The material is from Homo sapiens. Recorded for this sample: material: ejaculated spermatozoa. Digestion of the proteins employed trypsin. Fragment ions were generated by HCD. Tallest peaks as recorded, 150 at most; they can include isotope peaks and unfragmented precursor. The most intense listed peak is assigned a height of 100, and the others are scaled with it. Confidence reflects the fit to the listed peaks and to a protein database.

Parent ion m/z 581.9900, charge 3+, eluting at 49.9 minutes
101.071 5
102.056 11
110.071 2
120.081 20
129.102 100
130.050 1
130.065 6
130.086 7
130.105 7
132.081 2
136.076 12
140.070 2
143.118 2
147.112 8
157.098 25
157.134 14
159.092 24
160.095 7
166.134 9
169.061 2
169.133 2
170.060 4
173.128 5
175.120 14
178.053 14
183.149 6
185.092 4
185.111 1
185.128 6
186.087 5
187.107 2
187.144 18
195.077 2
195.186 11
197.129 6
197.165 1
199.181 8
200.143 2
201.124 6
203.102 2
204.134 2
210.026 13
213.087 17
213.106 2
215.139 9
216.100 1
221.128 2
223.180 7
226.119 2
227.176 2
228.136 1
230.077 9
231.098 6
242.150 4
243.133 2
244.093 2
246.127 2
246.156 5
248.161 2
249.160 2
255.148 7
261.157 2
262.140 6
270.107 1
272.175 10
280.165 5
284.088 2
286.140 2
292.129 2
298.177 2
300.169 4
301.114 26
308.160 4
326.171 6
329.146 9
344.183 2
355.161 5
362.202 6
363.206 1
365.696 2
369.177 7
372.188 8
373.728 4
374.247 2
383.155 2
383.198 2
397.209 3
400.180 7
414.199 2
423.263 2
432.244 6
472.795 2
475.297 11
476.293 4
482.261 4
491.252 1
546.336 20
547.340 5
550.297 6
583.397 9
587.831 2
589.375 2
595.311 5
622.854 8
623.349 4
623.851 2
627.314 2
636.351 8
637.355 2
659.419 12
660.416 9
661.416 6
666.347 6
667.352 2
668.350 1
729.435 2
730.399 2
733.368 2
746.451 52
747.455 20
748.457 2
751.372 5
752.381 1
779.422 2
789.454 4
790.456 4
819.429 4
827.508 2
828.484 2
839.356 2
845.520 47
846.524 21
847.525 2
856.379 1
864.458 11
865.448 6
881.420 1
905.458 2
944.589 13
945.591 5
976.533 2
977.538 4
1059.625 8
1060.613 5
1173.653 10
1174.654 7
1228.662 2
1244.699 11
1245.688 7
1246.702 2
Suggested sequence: GVETIANDVVSLATKAR, probability 99%
Mods: none
Precursor error: -2.6 ppm
Species: Homo sapiens
Order not fixed by the main ion series: G1-V2, T4-I5
Peaks accounted for: [(175.120, "y1+"), (246.156, "y2+"), (374.247, "y3+"), (475.297, "y4+"), (546.336, "y5+"), (659.419, "y6+"), (746.451, "y7+"), (373.728, "y7++"), (845.520, "y8+"), (423.263, "y8++"), (944.589, "y9+"), (472.795, "y9++"), (1059.625, "y10+"), (1173.653, "y11+"), (1244.699, "y12+"), (622.854, "y12++"), (157.098, "b2+"), (286.140, "b3+"), (729.435, "y7-NH3+"), (827.508, "y8-H2O+"), (828.484, "y8-NH3+"), (369.177, "b4-H2O+"), (482.261, "b5-H2O+"), (129.102, "a2+"), (157.134, "int(IA-CO)"), (173.128, "int(SL-CO)"), (185.128, "int(IA)"), (186.087, "int(AN)"), (187.107, "int(VS)"), (187.144, "int(TI-CO)"), (197.129, "int(TI-H2O)"), (201.124, "int(SL)"), (203.102, "int(ET-CO)"), (213.087, "int(ET-H2O)"), (215.139, "int(TI)"), (230.077, "int(ND)"), (231.098, "int(ET)"), (301.114, "int(AND)"), (326.171, "int(ETI-H2O)"), (329.146, "int(NDV)"), (344.183, "int(ETI)"), (400.180, "int(ANDV)"), (414.199, "int(IAND)"), (102.056, "Imm-E"), (547.340, "y5+ isotope"), (747.455, "y7+ isotope"), (748.457, "y7+ 2nd isotope"), (846.524, "y8+ isotope"), (847.525, "y8+ 2nd isotope"), (945.591, "y9+ isotope"), (1174.654, "y11+ isotope")]